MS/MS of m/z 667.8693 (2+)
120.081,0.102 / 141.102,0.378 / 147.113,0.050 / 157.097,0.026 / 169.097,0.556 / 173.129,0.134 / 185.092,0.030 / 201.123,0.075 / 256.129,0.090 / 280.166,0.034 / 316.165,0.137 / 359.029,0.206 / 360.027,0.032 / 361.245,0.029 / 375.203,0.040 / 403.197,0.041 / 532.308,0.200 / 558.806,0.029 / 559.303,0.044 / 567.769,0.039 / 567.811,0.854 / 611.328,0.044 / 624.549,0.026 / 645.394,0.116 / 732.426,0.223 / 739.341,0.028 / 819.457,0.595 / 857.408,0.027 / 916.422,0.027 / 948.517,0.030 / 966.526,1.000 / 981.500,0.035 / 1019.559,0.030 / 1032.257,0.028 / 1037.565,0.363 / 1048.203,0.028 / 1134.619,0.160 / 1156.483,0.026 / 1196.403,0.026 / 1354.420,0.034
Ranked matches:
* LSPAFSSLGNTIK 99%
Mods: none
Chemical formula: C60H99N15O19
Precursor mass error: -0.1 ppm
Explained intensity: 90%
Measured neutral mass: 1333.724 Da
Order not fixed by the main ion series: G9-N10, T11-I12
Labelled peaks: y1 at 147.113, y3 at 361.245, y5 at 532.308, y6 at 645.394, y7 at 732.426, y8 at 819.457, y9 at 966.526, y10 at 1037.565, y11 at 1134.619, y11^2+ at 567.811, y12^2+ at 611.328, b2 at 201.123, y9-18 at 948.517, y10-18 at 1019.559, y11-18^2+ at 558.806, y11-17^2+ at 559.303, b3-18 at 280.166, a2 at 173.129, internal PA-28 at 141.102, internal SP-28 at 157.097, internal PA at 169.097, internal SP at 185.092, internal SPA at 256.129, internal PAF at 316.165, internal SPAF at 403.197, imm F at 120.081

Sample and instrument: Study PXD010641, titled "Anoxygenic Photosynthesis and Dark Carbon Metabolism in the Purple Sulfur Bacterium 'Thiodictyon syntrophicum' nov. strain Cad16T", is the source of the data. The sample comes from Candidatus Thiodictyon syntrophicum str. Cad16. Recorded for this sample: strain: Cad16T; genome: GCA_002813775.1; material: cells from in situ dialysis bag culture; medium: autotrophic Pfennig's medium II; setting: Lake Cadagno chemocline, in situ. Proteins were subjected to digestion with trypsin. MS2 spectra: HCD, acquired on Q Exactive.